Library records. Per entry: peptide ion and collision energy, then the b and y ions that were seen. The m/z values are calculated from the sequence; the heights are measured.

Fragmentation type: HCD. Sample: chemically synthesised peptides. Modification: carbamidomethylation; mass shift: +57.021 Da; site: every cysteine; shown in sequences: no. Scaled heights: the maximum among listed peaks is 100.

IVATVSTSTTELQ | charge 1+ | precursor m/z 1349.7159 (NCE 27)
m/z:866.410; RelativeIntensity:100; annotation:y8
m/z:1090.563; RelativeIntensity:56; annotation:b11
m/z:779.378; RelativeIntensity:55; annotation:y7
m/z:484.313; RelativeIntensity:52; annotation:b5
m/z:1203.647; RelativeIntensity:44; annotation:b12
m/z:385.245; RelativeIntensity:40; annotation:b4
m/z:965.479; RelativeIntensity:32; annotation:y9
m/z:678.330; RelativeIntensity:31; annotation:y6
m/z:571.345; RelativeIntensity:29; annotation:b6
m/z:672.393; RelativeIntensity:29; annotation:b7
m/z:1066.526; RelativeIntensity:25; annotation:y10
m/z:260.160; RelativeIntensity:23; annotation:y2
m/z:759.425; RelativeIntensity:23; annotation:b8
m/z:1137.563; RelativeIntensity:21; annotation:y11
m/z:490.251; RelativeIntensity:19; annotation:y4
m/z:591.298; RelativeIntensity:17; annotation:y5
m/z:961.520; RelativeIntensity:14; annotation:b10
m/z:389.203; RelativeIntensity:11; annotation:y3
m/z:213.160; RelativeIntensity:9; annotation:b2
m/z:284.197; RelativeIntensity:9; annotation:b3
m/z:147.076; RelativeIntensity:7; annotation:y1
m/z:1236.632; RelativeIntensity:2; annotation:y12

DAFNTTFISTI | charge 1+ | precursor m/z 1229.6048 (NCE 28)
m/z:797.346; RelativeIntensity:100; annotation:b7
m/z:549.230; RelativeIntensity:79; annotation:b5
m/z:910.430; RelativeIntensity:74; annotation:b8
m/z:650.278; RelativeIntensity:64; annotation:b6
m/z:448.183; RelativeIntensity:36; annotation:b4
m/z:334.140; RelativeIntensity:30; annotation:b3
m/z:320.182; RelativeIntensity:15; annotation:y3
m/z:580.334; RelativeIntensity:15; annotation:y5
m/z:997.463; RelativeIntensity:15; annotation:b9
m/z:681.382; RelativeIntensity:9; annotation:y6
m/z:433.266; RelativeIntensity:6; annotation:y4
m/z:187.071; RelativeIntensity:4; annotation:b2
m/z:1098.510; RelativeIntensity:4; annotation:b10

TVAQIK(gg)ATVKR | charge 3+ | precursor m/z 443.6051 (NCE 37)
m/z:574.367; RelativeIntensity:100; annotation:y5
m/z:816.505; RelativeIntensity:58; annotation:y6
m/z:175.119; RelativeIntensity:41; annotation:y1
m/z:929.589; RelativeIntensity:40; annotation:y7
m/z:503.330; RelativeIntensity:39; annotation:y4
m/z:201.123; RelativeIntensity:31; annotation:b2
m/z:465.298; RelativeIntensity:23; annotation:y7 2+
m/z:408.756; RelativeIntensity:19; annotation:y6 2+
m/z:402.282; RelativeIntensity:15; annotation:y3
m/z:303.214; RelativeIntensity:14; annotation:y2
m/z:564.846; RelativeIntensity:9; annotation:y9 2+
m/z:272.160; RelativeIntensity:3; annotation:b3
m/z:529.327; RelativeIntensity:2; annotation:y8 2+
m/z:826.478; RelativeIntensity:2; annotation:b7
m/z:1057.648; RelativeIntensity:2; annotation:y8

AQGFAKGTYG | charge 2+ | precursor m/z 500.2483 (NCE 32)
m/z:800.394; RelativeIntensity:100; annotation:y8
m/z:200.103; RelativeIntensity:89; annotation:b2
m/z:525.267; RelativeIntensity:50; annotation:y5
m/z:596.304; RelativeIntensity:47; annotation:y6
m/z:239.103; RelativeIntensity:33; annotation:y2
m/z:743.372; RelativeIntensity:26; annotation:y7
m/z:257.124; RelativeIntensity:23; annotation:b3
m/z:761.394; RelativeIntensity:18; annotation:b8
m/z:397.172; RelativeIntensity:3; annotation:y4
m/z:660.346; RelativeIntensity:3; annotation:b7

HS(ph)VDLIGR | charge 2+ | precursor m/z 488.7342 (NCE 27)
m/z:672.404; RelativeIntensity:100; annotation:y6
m/z:839.402; RelativeIntensity:91; annotation:y7
m/z:458.309; RelativeIntensity:80; annotation:y4
m/z:573.336; RelativeIntensity:58; annotation:y5
m/z:305.065; RelativeIntensity:53; annotation:b2
m/z:232.140; RelativeIntensity:36; annotation:y2
m/z:519.160; RelativeIntensity:35; annotation:b4
m/z:175.119; RelativeIntensity:33; annotation:y1
m/z:345.224; RelativeIntensity:21; annotation:y3
m/z:632.244; RelativeIntensity:20; annotation:b5
m/z:745.328; RelativeIntensity:17; annotation:b6
m/z:404.133; RelativeIntensity:5; annotation:b3